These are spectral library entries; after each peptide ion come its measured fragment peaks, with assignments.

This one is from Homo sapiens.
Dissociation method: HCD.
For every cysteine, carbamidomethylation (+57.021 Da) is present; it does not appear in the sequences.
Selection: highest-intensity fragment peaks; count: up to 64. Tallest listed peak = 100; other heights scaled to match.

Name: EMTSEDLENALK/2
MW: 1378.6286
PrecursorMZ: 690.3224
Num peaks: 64
101.071 8
102.055 24 a(1)
104.053 11 Imm-M
120.081 14
129.102 19 y(1)-H2O
130.086 21 y(1)-NH3
136.076 10
143.081 13
147.113 52 y(1)
161.092 21 int(TS-CO)
167.081 58
171.076 22 int(TS-H2O)
185.092 86
187.144 88
189.087 23 int(TS)
199.071 19 int(SE-H2O)
201.124 12 int(DL-CO)
202.083 11
207.113 8
215.085 18
215.139 39 int(LE-CO)
217.082 15 int(SE)
227.103 11
229.117 7 int(DL)
233.095 100 a(2)
243.080 24 b(2)-H2O
243.133 30 int(LE)
260.197 25 y(2)
261.090 36 b(2)
298.121 8
300.122 10
310.176 16
326.117 9
331.233 17 y(3)
332.108 14 int(SED)
344.127 39 b(3)-H2O
351.203 9
385.152 17
395.137 31
413.148 23
433.154 10 int(TSED)
445.276 36 y(4)
466.229 7
524.179 7
536.271 66
543.242 14
553.261 9
574.317 36 y(5)
687.404 38 y(6)
736.389 12
759.304 8
785.392 7
802.430 86 y(7)
849.468 11
913.465 15 y(8)-H2O
914.451 10 y(8)-NH3
931.472 60 y(8)
1001.482 8 y(9)-NH3
1018.503 74 y(9)
1038.475 11
1119.551 84 y(10)
1137.545 10
1165.572 18
1166.553 9
Match confidence: almost certain

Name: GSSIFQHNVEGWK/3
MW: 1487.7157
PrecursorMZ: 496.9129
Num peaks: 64
110.072 17 Imm-H
111.045 11
117.066 21 a(2)
120.081 54 Imm-F
129.055 18
129.103 17 y(1)-H2O
130.087 13 y(1)-NH3
145.061 25 b(2)
147.065 10
147.113 25 y(1)
155.118 23
159.092 20 Imm-W
159.113 6
165.102 14
173.129 42 int(SI-CO)
175.120 9
196.072 6
199.181 9
201.124 16 int(SI)
214.083 17 b(3)-H2O
233.165 6
259.108 6
276.135 16 int(FQ)
299.172 6
333.192 7 y(2)
390.214 28 y(3)
394.191 9
413.193 9 int(FQH)
435.218 41 y(7)++
448.233 8
477.822 12
478.824 17
490.241 30 y(8)-H2O++
490.737 36 y(8)-NH3++
499.244 9 y(8)++
501.247 7 y(4)-H2O
519.258 23 y(4)
520.253 7
538.262 7
555.262 23
563.262 6
564.270 8 y(9)-NH3++
572.781 100 y(9)++
618.324 16 y(5)
621.292 7
629.323 25 y(10)++
634.303 10
637.333 12
652.342 7
664.329 6 y(11)-NH3++
672.840 33 y(11)++
676.321 12
677.322 18
705.337 7
732.369 35 y(6)
767.367 20
805.383 13
852.402 8 y(7)-NH3
869.427 64 y(7)
892.417 24
980.462 8 y(8)-NH3
997.491 8 y(8)
998.465 8
1144.547 10 y(9)
Match confidence: almost certain

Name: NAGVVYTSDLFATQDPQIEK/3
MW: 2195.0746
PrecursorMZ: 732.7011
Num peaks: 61
101.071 9 Imm-Q
102.055 20 Imm-E
110.071 7
120.081 99 Imm-F
129.102 21 y(1)-H2O
130.087 9 y(1)-NH3
136.076 33 Imm-Y
141.065 5
147.113 21 y(1)
158.093 28 a(2)
159.092 5
169.060 7 b(2)-NH3
173.129 9
175.849 5
185.164 4
186.087 53 b(2)
189.087 5 int(TS)
201.124 6
215.139 19
217.880 5
226.083 6 b(3)-NH3
226.119 19 int(PQ)
230.114 7 int(TQ)
243.109 47 b(3)
261.159 6 int(LF)
276.153 8 y(2)
314.182 7 a(4)
339.203 7 int(PQI)
342.177 26 b(4)
389.238 7 y(3)
441.246 10 b(5)
517.237 6
554.801 5
564.267 5
614.351 100 y(5)
616.733 6
654.323 7
729.377 30 y(6)
761.396 5
792.389 6 b(8)
840.410 5 y(7)-NH3
841.407 6 y(7)-NH3 iso1
852.392 5
857.440 8 y(7)
872.945 6
907.431 6
908.419 8
913.419 6
956.927 6
958.482 36 y(8)
960.471 5
1002.485 7 b(10)-H2O
1020.496 7 b(10)
1029.506 22
1030.514 28
1176.573 10
1177.593 7
1178.570 6
1308.652 7
1768.396 5
2025.122 5
Match confidence: almost certain

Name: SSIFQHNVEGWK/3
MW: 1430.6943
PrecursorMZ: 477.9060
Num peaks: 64
110.072 15 Imm-H
120.081 42 Imm-F
129.066 20
129.103 19 y(1)-H2O
130.087 15 y(1)-NH3
143.118 21
147.077 51 a(2)
147.113 27 y(1)
157.061 5 b(2)-H2O
159.092 16 Imm-W
165.103 17
171.113 21
173.129 33 int(SI-CO)
175.072 32 b(2)
201.124 10 int(SI)
233.165 17 int(IF-CO)
242.150 9
249.099 6
252.109 5 int(HN)
259.109 9
261.161 9 int(IF)
270.145 20 b(3)-H2O
276.135 19 int(FQ)
333.194 7 y(2)
390.214 30 y(3)
413.194 9 int(FQH)
435.218 47
441.270 7
480.221 6 int(HNVE)
481.731 4
482.225 5
490.242 35 y(8)-H2O++
490.737 41 y(8)-NH3++
495.834 22
499.245 10 y(8)++
501.247 6 y(4)-H2O
514.807 5
519.257 21 y(4)
527.239 5 int(FQHN)
555.262 27
564.271 8 y(9)-NH3++
572.781 100 y(9)++
601.368 12
618.324 16 y(5)
626.308 5
629.323 33 y(10)++
640.320 5
672.839 15 y(11)++
714.454 14
715.340 5 y(6)-NH3
723.322 7
732.368 38 y(6)
755.350 5
758.432 4
785.488 37
812.366 4
851.405 6
856.528 19
869.428 72 y(7)
871.421 9
980.457 12 y(8)-NH3
997.488 10 y(8)
998.479 7
1144.552 6 y(9)
Match confidence: almost certain

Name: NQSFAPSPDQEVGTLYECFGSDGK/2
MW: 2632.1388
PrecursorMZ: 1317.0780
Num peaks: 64
121.367 8
129.102 7 y(1)-H2O
132.076 24
141.919 7
161.288 8
185.091 7 int(PS)
204.134 23 y(2)
207.113 7 int(SF-CO)
226.082 25 b(2)-NH3
235.107 19 int(SF)
243.108 100 b(2)
312.129 91 b(3)-H2O
313.113 11 b(3)-NH3
319.160 17 y(3)
330.140 35 b(3)
341.144 22 int(PDQ)
373.151 7
376.120 8
397.170 13 int(PSPD)
406.193 12 y(4)
420.187 8
431.201 10
459.197 53 b(4)-H2O
460.181 8 b(4)-NH3
463.214 31 y(5)
470.188 22 int(PDQE)
477.206 14 b(4)
530.233 11 b(5)-H2O
531.218 7 b(5)-NH3
541.261 15
548.245 18 b(5)
569.253 16 int(PDQEV)
610.284 31 y(6)
642.744 8
643.224 9
651.774 8
652.891 11
654.269 22 int(PSPDQE)
720.090 10
753.335 23
770.315 50 y(7)
778.325 8
899.352 34 y(8)
1000.087 8
1035.786 10
1062.418 50 y(9)
1147.943 8
1175.500 33 y(10)
1176.485 16
1217.994 8
1235.025 8
1263.515 11
1276.521 22
1333.572 73 y(12)
1340.385 11
1383.507 8
1432.613 23
1561.646 16
1672.666 15
1901.765 22
1959.516 8
1964.570 10
1981.898 11
1989.824 8
Match confidence: almost certain

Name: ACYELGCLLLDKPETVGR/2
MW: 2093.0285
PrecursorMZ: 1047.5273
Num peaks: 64
147.113 12
155.082 10
175.120 22 y(1)
195.076 23
204.135 11
232.075 41 b(2)
232.140 13 y(2)
285.135 46
298.177 12
300.156 30 int(ELG)
374.241 12
395.139 13 b(3)
398.221 13
449.202 29
487.326 25
524.181 28 b(4)
561.289 11
562.288 34
600.322 33
658.354 97 y(6)
729.390 24 y(13)++
786.447 100 y(7)
803.416 12
850.451 11 y(15)++
901.475 60 y(8)
916.461 12
917.481 11
931.992 11 y(16)++
932.482 27
939.442 12
947.947 12
967.394 19 b(8)
976.474 40
1002.012 16
1002.521 30
1012.498 12
1014.556 77 y(9)
1080.502 12 b(9)
1089.560 22
1094.551 11
1127.642 43 y(10)
1162.581 44
1194.603 22
1217.630 12
1233.099 21
1233.584 11
1246.592 11
1249.576 19
1290.133 12
1302.145 11
1357.654 13
1372.151 22
1372.673 24
1382.619 12
1400.765 21 y(12)
1420.710 38
1428.672 22
1429.200 11
1457.781 83 y(13)
1570.865 28 y(14)
1613.843 11
1641.862 19
1680.740 12
1699.869 11
Match confidence: highly likely